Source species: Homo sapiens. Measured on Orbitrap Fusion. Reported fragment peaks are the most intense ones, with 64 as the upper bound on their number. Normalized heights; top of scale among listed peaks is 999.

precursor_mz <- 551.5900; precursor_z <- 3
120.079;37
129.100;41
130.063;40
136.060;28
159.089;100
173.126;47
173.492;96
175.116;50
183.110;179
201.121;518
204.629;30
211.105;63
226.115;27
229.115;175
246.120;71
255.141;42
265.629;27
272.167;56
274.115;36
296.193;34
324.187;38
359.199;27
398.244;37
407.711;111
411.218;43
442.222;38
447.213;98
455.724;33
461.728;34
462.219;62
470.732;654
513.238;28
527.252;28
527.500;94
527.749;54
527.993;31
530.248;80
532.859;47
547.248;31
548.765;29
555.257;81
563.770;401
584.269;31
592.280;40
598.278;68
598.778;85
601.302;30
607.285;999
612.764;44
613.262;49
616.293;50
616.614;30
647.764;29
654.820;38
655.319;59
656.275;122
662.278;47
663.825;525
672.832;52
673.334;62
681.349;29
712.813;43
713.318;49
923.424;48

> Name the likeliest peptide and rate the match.
EVISWGS[+79.9663]GRQNSPR (99%)

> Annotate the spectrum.
607.285: y_11-98^2; 470.732: y_9-98^2; 663.825: y_12-98^2; 201.121: a_2; 563.770: y_10-98^2; 229.115: b_2; 656.275: y_11^2; 407.711: y_7^2; 159.089: imm. W; 598.778: b_11-98^2; 246.120: SW-28 internal; 211.105: b_2-18; 272.167: y_2; 175.116: y_1; 713.318: y_12^2 iso1; 613.262: y_10^2 iso1; 612.764: y_10^2; 411.218: b_4-18; 712.813: y_12^2; 255.141: y_2-17; 442.222: y_8-98^2; 324.187: b_3-18; 274.115: SW internal; 584.269: y_5-17; 601.302: y_5; 647.764: b_11^2; 359.199: y_3

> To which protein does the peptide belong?
Ataxin-2 (ATXN2, Q99700), residues 502 to 515.

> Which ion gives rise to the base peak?
The m/z 607.285 peak is y_11-98^2, meaning the last 11 residues (SWGSGRQNSPR), charge 2+ after loss of phosphoric acid.

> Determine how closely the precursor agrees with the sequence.
Theory gives m/z 551.5895; the error is then +0.8 ppm.